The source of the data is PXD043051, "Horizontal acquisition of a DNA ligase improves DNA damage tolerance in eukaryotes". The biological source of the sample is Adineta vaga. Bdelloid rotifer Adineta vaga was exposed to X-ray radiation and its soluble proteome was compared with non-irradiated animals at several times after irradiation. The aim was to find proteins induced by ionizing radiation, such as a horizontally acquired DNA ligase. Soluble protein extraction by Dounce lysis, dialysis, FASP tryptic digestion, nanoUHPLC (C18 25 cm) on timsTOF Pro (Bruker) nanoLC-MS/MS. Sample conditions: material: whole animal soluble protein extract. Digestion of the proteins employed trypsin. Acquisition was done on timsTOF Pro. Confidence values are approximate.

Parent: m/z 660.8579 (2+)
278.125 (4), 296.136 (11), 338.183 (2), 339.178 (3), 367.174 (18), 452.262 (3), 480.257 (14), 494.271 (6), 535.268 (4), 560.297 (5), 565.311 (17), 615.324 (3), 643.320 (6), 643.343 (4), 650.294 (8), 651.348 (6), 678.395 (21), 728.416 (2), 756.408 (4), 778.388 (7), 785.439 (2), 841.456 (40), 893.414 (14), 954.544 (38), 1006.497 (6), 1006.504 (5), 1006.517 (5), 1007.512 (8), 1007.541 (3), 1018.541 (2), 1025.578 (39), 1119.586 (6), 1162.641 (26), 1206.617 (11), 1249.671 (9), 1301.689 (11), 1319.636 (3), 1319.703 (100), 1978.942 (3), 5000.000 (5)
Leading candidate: ASHALYLAGVYR
Assignment confidence: 0.99
Mods: none; Elemental formula: C61H93N17O16; Calculated mass: 1319.6986 Da; Error: +2.0 ppm; Intensity explained: 54%; Precursor neutral mass: 1319.701 Da
Assignments:
m/z 841.456: y7
m/z 1025.578: y9
m/z 954.544: y8
m/z 1162.641: y10
m/z 678.395: y6
m/z 367.174: b4
m/z 565.311: y5
m/z 480.257: b5
m/z 296.136: b3
m/z 1249.671: y11
m/z 494.271: y4
m/z 643.320: b6
m/z 756.408: b7
m/z 278.125: b3-H2O
m/z 339.178: a4
m/z 615.324: a6
m/z 452.262: a5
m/z 338.183: y2